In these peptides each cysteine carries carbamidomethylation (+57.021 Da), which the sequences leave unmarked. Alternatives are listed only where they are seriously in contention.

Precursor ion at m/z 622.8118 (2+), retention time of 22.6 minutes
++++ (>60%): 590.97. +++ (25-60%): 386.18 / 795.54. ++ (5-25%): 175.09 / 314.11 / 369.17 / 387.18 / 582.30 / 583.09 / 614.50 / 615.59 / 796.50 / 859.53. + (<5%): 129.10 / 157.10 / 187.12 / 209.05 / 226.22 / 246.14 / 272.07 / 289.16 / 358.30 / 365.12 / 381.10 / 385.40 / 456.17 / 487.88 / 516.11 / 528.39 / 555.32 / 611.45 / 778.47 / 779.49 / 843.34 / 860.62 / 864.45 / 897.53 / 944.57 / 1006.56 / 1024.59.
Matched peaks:
ion	m/z
y1 +R	175.09
y2 +N	289.16
y7	859.53
y8^2 +D	487.88
b3 +RND	386.18
b7	843.34
y1-H2O	157.10
y2-NH3	272.07
b3-NH3	369.17
a1	129.10
a3	358.30
b3 iso1	387.18
y7 iso1	860.62
Matches:
#1 RNDPM(+15.99)VNINR | near certain
Modified residues: oxidation on M5
Calculated monoisotopic mass: 1243.6092 Da
Mass error: -0.1 ppm
Intensity explained: 30%
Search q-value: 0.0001
Protein: Acyl-CoA:diacylglycerol acyltransferase (MSMEI_6404, I7FNG4)
Precursor neutral mass: 1243.609 Da
Order not shown by the fragments: R1-N2, P4-N7

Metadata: Sample species: Mycolicibacterium smegmatis. Conditions of this sample: material: whole cells; medium: Middlebrook 7H9; time: mid-exponential phase (OD600 0.8); genotype: wild type. Proteolysis: trypsin. The instrument in this experiment was Orbitrap Fusion. Low-resolution MS/MS; allow 0.5 m/z on fragment masses.